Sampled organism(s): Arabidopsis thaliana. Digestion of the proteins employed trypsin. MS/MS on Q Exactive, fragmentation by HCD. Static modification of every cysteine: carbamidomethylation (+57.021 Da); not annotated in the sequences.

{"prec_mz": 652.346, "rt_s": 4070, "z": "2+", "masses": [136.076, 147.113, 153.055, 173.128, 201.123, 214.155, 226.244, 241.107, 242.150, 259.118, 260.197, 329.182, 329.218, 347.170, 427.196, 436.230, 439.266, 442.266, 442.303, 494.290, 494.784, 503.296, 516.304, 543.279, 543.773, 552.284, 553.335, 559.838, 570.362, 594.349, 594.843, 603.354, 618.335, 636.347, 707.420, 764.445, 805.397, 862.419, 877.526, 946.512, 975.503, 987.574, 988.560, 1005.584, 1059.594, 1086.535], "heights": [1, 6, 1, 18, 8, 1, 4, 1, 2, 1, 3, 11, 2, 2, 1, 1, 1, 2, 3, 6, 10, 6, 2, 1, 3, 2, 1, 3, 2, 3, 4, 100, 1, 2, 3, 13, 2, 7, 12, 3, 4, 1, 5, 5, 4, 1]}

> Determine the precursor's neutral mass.
1302.677 Da, calculated as (m/z − 1.00728) × 2.

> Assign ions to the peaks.
y1 147.113
y2 260.197
y3 427.196
y6 805.397
y7 862.419
y8 975.503
y9^2 552.284
b2 201.123
b3 329.182
b4 442.266
b6 636.347
y3-98 329.218
y4-98 442.303
y5-98 570.362
y6-98 707.420
y7-98 764.445
y8-98 877.526
y8-98^2 439.266
y9-98 1005.584
y9-17 1086.535
y9-98^2 503.296
y9-18^2 543.279
y9-17^2 543.773
y10-98^2 559.838
b6-18 618.335
b9-98 946.512
b10-98 1059.594
a2 173.128
precursor-98^2 603.354
internal LQ-28 214.155
internal LQ 242.150
internal QLGH 436.230

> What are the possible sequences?
SLQLGHQLS[Phospho]LK - very high

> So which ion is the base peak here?
m/z 603.354 is identified as precursor-98^2, representing the whole peptide after loss of phosphoric acid.

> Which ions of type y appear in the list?
y1, y2, y3, y6, y7, y8 and y9.